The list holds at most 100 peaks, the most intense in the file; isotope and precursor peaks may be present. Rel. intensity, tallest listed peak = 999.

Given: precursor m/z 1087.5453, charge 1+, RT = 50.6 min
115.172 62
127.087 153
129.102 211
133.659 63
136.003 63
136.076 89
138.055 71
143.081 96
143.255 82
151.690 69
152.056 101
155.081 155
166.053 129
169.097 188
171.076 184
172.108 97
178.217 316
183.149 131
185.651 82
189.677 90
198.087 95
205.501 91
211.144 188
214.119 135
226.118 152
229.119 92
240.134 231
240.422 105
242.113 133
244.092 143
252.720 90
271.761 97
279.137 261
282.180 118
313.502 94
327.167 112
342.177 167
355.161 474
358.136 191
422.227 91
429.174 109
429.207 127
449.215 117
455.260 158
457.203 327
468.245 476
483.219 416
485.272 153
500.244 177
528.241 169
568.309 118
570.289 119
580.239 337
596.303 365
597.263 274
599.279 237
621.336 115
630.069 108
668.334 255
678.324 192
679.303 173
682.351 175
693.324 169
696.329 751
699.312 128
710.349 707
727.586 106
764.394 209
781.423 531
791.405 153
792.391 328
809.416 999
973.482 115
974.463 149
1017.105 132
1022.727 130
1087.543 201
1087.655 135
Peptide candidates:
1. LPAADQNVIM(+15.99) 99%
Mods: oxidation on M10; Molecular formula: C46H78N12O16S; Theoretical neutral mass: 1086.5379 Da; Error: +0.1 ppm; Matched intensity: 50%; Cleavages seen: 8 of 9; From protein: NCK-interacting protein with SH3 domain (NCKIPSD, Q9NZQ3); Location: 565-574; Organism: Homo sapiens; Stretches of unproven order: A4-D5
Peak assignments:
y1+: 166.053
a2+: 183.149
b2+: 211.144
int(PAA): 240.134
y2+: 279.137
b3+: 282.180
int(QNV): 342.177
int(PAAD): 355.161
int(DQN): 358.136
int(ADQN): 429.174
int(QNVI): 455.260
int(DQNV): 457.203
b5+: 468.245
int(PAADQ): 483.219
a6+: 568.309
b6+: 596.303
int(PAADQN): 597.263
a7+: 682.351
b7-NH3+: 693.324
b7+: 710.349
a8+: 781.423
b8-H2O+: 791.405
b8-NH3+: 792.391
b8+: 809.416
y9+: 974.463
precursor+: 1087.543

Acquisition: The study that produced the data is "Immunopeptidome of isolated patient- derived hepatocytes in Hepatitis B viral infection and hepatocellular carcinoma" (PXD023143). Source organism: Homo sapiens. Recorded for this sample: extract: HLA-I bound peptides (immunoprecipitation). These are peptides measured without any protease digest. Mass spectrometer: Orbitrap Fusion Lumos. Fragmentation method: HCD.